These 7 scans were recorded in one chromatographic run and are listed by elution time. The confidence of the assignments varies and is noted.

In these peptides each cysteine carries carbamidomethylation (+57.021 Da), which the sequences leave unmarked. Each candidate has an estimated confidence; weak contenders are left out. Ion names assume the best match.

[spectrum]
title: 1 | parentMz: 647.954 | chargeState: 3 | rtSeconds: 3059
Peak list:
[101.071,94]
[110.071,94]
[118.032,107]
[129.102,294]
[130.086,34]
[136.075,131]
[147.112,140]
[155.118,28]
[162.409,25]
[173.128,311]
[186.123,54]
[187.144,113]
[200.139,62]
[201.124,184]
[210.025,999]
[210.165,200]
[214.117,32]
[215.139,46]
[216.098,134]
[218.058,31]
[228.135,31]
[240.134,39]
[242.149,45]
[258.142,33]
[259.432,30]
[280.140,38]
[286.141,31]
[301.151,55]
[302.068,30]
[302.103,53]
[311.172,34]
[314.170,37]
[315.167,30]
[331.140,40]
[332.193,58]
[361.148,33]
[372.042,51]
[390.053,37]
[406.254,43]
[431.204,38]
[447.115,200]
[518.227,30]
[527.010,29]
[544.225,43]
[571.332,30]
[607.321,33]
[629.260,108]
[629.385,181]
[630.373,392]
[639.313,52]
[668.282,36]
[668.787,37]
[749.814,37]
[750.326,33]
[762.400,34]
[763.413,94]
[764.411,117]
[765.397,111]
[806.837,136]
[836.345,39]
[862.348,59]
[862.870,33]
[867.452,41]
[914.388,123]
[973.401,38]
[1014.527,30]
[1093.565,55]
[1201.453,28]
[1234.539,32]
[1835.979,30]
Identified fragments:
101.071 → Q immonium
110.071 → H immonium
129.102 → y_1-H2O
130.086 → y_1-NH3
136.075 → Y immonium
147.112 → y_1
173.128 → a_2
200.139 → y_2-H2O
201.124 → b_2
311.172 → b_3-H2O
315.167 → y_3-NH3
332.193 → y_3
544.225 → y_9++
668.282 → y_11++
668.787 → y_11++ 13C
749.814 → y_12++
806.837 → y_13++
836.345 → y_7
862.348 → b_14++
914.388 → y_15++
973.401 → y_8
Putative peptide: LSQNYTFNHDEMENAK at M+1
Confidence: 0.99
Chemical formula: C82H121N23O30S
Bond coverage: 11 of 15
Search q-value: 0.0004
Protein match: Septation ring formation regulator EzrA (ezrA, A0A3Q8C978)

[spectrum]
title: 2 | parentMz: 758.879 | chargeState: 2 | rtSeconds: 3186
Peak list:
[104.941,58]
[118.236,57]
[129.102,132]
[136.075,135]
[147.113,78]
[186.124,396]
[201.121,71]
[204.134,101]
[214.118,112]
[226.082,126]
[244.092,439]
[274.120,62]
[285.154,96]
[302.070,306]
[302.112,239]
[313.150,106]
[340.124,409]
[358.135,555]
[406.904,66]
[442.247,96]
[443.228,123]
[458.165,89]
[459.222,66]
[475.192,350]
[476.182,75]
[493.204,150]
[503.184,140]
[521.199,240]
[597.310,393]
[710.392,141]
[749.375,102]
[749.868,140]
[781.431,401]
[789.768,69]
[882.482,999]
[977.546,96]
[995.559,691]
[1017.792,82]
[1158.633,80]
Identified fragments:
129.102 → y_1-H2O
136.075 → Y immonium
147.113 → y_1
186.124 → y_2-H2O
204.134 → y_2
226.082 → b_2-H2O
244.092 → b_2
340.124 → b_3-H2O
358.135 → b_3
443.228 → y_4-NH3
493.204 → a_4
503.184 → b_4-H2O
521.199 → b_4
597.310 → y_5
710.392 → y_6
749.375 → precursor-H2O++
749.868 → precursor-NH3++
781.431 → y_7
882.482 → y_8
977.546 → y_9-H2O
995.559 → y_9
1158.633 → y_10
Putative peptide: ENNYLTALHQQGK at M+1
Confidence: 0.99
Chemical formula: C65H102N20O22
Bond coverage: 9 of 12
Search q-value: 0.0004
Protein match: DNA mismatch repair protein MutS (mutS, A0A3Q8CSI7)

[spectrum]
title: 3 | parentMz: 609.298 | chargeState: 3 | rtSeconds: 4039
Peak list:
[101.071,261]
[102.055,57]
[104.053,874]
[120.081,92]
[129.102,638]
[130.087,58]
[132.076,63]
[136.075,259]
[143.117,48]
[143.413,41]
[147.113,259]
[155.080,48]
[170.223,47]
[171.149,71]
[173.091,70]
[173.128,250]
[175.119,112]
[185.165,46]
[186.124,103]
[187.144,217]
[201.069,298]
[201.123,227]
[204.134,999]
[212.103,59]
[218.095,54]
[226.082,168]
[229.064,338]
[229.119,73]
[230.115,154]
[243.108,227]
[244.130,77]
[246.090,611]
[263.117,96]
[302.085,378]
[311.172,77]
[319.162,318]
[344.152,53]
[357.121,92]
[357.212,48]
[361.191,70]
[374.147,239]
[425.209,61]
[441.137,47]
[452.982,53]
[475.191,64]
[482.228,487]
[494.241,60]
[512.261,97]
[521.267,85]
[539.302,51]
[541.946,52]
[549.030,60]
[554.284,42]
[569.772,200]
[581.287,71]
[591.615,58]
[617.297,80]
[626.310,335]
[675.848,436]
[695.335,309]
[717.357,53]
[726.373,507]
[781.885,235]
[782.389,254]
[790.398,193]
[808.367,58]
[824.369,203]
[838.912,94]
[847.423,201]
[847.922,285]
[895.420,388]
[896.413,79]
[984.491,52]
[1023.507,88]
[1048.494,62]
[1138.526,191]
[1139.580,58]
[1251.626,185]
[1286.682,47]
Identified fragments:
101.071 → Q immonium
102.055 → E immonium
104.053 → M immonium
129.102 → y_1-H2O
130.087 → y_1-NH3
136.075 → Y immonium
147.113 → y_1
173.128 → internal-TV-CO
186.124 → y_2-H2O
201.123 → internal-TV
204.134 → y_2
212.103 → internal-QT-H2O
218.095 → a_2
229.064 → b_2-NH3
229.119 → internal-LD
230.115 → internal-QT
243.108 → internal-NQ
244.130 → internal-DK
246.090 → b_2
319.162 → y_3
357.121 → b_3-NH3
357.212 → internal-LDK
374.147 → b_3
475.191 → b_4
482.228 → y_4
512.261 → y_9++
569.772 → y_10++
581.287 → y_5
617.297 → y_11-H2O++
626.310 → y_11++
675.848 → y_12++
695.335 → y_6
717.357 → y_13-H2O++
726.373 → y_13++
781.885 → y_14-NH3++
782.389 → y_14-NH3++ 13C
790.398 → y_14++
824.369 → y_7
838.912 → y_15-NH3++
847.423 → y_15++
847.922 → y_15++ 13C
895.420 → y_8
984.491 → b_9-NH3
1023.507 → y_9
1138.526 → y_10
1251.626 → y_11
Putative peptide: MNQTVLDKAENVYDGK at M+1
Confidence: 0.99
Chemical formula: C77H125N21O28S
Bond coverage: 15 of 15
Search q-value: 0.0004
Protein match: dextransucrase (BSQ49_11535, A0A3S6QRM1)

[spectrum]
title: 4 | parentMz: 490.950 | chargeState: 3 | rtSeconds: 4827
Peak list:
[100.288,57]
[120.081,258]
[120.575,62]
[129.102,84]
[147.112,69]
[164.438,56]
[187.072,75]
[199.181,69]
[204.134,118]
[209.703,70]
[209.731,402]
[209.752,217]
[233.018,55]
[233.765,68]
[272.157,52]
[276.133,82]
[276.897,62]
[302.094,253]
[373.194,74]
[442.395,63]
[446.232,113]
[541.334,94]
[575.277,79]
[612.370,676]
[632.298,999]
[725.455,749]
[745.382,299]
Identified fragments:
129.102 → y_1-H2O
147.112 → y_1
187.072 → internal-GE
204.134 → y_2
373.194 → y_8++
446.232 → y_5
541.334 → b_5
575.277 → y_6
612.370 → b_6
632.298 → y_7
725.455 → b_7
745.382 → y_8
Putative peptide: KGEILALLGENGAGK at M+1
Confidence: 0.99
Chemical formula: C64H112N18O21
Bond coverage: 8 of 14
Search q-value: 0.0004
Protein match: Heme ABC transporter ATP-binding protein (BSQ49_11375, A0A3Q8CAG3)

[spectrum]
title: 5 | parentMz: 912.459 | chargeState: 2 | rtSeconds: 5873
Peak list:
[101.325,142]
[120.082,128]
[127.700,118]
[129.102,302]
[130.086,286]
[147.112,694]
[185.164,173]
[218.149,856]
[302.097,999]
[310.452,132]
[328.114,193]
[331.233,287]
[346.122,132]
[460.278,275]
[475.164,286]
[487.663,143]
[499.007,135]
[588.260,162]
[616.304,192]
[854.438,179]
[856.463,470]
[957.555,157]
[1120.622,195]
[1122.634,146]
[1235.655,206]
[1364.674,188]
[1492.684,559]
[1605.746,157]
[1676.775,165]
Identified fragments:
129.102 → y_1-H2O
130.086 → y_1-NH3
147.112 → y_1
218.149 → y_2
328.114 → b_3-H2O
331.233 → y_3
346.122 → b_3
460.278 → y_4
475.164 → b_4
588.260 → b_5
854.438 → y_14++
957.555 → y_8
1120.622 → y_9
1235.655 → y_10
1492.684 → b_12
1605.746 → b_13
1676.775 → b_14
Putative peptide: DTEELDYDRILELAK at M+1
Confidence: 0.99
Chemical formula: C79H127N19O30
Bond coverage: 10 of 14
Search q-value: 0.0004
Protein match: Serine hydroxymethyltransferase (glyA, A0A3Q8CTA1)

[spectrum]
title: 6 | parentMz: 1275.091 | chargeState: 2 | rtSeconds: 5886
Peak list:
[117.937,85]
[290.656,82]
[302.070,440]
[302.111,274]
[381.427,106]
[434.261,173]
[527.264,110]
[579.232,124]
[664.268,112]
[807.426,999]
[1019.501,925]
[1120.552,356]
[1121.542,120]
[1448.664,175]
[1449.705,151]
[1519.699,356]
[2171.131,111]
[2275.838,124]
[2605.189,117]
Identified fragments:
434.261 → y_4
664.268 → b_7-NH3
807.426 → y_7
1019.501 → y_9
1120.552 → y_10
1448.664 → y_13
Putative peptide: GAGFSNFTM(+15.99)VAEQATPDPEFSTVK at M+2
Confidence: 0.90
Chemical formula: C112H167N27O39S
Bond coverage: 5 of 23
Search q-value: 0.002
Protein match: Phosphoglucomutase (BSQ49_03095, A0A3Q8C8Z5)

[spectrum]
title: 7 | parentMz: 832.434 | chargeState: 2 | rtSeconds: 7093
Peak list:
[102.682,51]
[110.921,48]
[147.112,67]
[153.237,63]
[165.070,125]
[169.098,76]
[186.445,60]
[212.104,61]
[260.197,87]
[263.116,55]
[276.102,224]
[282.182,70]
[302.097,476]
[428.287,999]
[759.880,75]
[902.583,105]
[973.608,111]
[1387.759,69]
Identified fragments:
147.112 → y_1
169.098 → internal-PA
212.104 → b_2-CH4SO
260.197 → y_2
276.102 → b_2
282.182 → internal-IPA
428.287 → y_4
973.608 → y_9
1387.759 → y_13
Putative peptide: M(+15.99)QNGGWAFTLIPALK at M+1
Confidence: 0.65
Also possible: M(+15.99)QN(+0.98)GGWAFTLIPALK (confidence 0.25)
Either deamidation, or the instrument picked a heavier isotope.
Protein match: PTS mannose family transporter subunit IID (BSQ49_11155, A0A3S6QRF2)

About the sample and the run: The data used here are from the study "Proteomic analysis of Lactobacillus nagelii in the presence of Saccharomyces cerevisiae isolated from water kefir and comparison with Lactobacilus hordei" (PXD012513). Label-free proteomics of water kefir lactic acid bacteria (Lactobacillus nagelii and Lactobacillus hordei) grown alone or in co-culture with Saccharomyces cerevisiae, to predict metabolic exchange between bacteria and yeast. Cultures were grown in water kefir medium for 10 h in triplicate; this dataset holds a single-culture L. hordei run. The sample: organism: Liquorilactobacillus hordei; strain: TMW 1.1822; material: whole culture cells; treatment: none (single culture); time: 10 hour; medium: water kefir medium. Proteolysis: trypsin. Instrument: Q Exactive HF, HCD.